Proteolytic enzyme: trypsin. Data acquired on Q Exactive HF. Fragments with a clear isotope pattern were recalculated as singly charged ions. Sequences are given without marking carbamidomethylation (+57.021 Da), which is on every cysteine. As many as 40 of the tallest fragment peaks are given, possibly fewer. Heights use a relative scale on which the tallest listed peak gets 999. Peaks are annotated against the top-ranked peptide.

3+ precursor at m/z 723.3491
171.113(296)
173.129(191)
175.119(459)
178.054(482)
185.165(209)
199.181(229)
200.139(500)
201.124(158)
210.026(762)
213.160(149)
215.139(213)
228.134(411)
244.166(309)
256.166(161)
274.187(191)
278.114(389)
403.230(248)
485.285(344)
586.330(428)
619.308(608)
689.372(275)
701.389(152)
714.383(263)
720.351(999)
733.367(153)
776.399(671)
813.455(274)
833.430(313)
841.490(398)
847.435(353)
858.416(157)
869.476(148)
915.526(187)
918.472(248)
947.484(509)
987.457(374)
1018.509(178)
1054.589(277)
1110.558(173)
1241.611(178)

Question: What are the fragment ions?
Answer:
y1+: 175.119
y2+: 274.187
y3+: 403.230
y5+: 619.308
y6+: 720.351
y7+: 833.430
y8+: 947.484
y9+: 1018.509
b7+: 858.416
b8+: 987.457

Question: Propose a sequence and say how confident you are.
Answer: YM[+15.9949]HSPLLEYANLTSEEVR [firm]